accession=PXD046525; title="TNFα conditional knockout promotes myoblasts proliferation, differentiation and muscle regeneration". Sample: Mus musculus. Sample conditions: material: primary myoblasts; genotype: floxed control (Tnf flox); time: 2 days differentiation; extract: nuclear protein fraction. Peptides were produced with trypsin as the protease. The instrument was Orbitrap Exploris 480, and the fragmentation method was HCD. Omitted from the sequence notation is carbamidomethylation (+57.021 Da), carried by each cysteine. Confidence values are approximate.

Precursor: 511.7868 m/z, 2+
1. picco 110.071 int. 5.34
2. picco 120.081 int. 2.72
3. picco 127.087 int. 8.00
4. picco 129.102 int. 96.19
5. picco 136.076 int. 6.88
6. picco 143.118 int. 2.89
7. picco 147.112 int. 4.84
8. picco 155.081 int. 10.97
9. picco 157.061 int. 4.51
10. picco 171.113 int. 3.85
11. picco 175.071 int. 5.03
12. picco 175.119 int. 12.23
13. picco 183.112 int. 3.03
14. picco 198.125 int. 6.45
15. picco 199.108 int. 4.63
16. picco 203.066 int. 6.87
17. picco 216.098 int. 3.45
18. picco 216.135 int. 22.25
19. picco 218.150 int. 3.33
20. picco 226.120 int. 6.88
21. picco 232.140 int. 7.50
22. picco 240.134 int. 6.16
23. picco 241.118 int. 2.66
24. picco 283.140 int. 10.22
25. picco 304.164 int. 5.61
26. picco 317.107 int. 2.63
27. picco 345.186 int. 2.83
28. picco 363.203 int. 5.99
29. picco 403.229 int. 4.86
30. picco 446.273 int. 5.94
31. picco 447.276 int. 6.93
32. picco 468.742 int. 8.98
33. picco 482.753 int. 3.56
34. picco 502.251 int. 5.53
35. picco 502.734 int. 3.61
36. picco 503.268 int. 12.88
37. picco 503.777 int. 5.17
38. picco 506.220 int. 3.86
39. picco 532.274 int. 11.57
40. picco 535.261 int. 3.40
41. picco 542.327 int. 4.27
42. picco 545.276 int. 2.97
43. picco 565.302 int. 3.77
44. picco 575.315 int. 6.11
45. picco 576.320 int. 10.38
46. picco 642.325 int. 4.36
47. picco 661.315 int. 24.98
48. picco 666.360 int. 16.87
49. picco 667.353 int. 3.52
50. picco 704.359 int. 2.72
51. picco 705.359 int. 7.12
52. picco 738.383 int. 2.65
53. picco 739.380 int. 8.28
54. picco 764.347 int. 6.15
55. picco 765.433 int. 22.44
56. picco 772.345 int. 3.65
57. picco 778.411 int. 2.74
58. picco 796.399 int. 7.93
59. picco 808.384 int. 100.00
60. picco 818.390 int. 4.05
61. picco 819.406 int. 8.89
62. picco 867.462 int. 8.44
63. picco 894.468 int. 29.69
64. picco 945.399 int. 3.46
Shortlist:
1. KEVTYQVR | high
Modifications: none
Elemental formula: C45H75N13O14
Share of listed intensity explained: 18%
Backbone bonds with an ion: 5 of 7
From protein: Beta-mannosidase (Manba, Q8K2I4)
Protein positions: 434-441
Observed mass: 1021.559 Da
Order not shown by the fragments: Y5-V7
Matched peaks: 894.468 = y7 | 765.433 = y6 | 666.360 = y5 | 503.268 = precursor-NH3++ | 175.119 = y1 | 136.076 = immonium Y | 240.134 = b2-H2O | 565.302 = y4 | 241.118 = b2-NH3